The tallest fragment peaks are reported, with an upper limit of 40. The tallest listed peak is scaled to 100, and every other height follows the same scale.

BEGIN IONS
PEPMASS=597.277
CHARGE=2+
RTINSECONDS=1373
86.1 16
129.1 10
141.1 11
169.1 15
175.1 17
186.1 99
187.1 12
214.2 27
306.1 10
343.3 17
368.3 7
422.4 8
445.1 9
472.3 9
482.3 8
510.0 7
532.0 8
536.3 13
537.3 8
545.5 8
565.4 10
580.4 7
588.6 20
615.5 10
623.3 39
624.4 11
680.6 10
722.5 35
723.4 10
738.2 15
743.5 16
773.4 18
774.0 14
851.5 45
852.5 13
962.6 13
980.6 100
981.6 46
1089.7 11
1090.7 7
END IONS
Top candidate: NVEEVSTMER (0.99)
Elemental formula: C47H80N14O20S
Intensity explained: 65%
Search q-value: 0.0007
Protein's organism: Toxoplasma gondii
Observed mass: 1192.539 Da
Assignments: 175.1 = y1, 186.1 = a2, 214.2 = b2, 343.3 = b3, 472.3 = b4, 536.3 = y4, 588.6 = p-H2O++, 623.3 = y5, 624.4 = y5 iso1, 722.5 = y6, 723.4 = y6 iso1, 851.5 = y7, 852.5 = y7 iso1, 980.6 = y8, 981.6 = y8 iso1

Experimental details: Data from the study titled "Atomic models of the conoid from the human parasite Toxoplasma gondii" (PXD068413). Derived from Toxoplasma gondii. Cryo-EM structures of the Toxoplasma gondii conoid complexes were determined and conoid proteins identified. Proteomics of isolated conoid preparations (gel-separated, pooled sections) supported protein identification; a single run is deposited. Digested with trypsin. The peptides were measured on Orbitrap Eclipse. Fragments were measured at unit resolution, so match them within 0.5 m/z.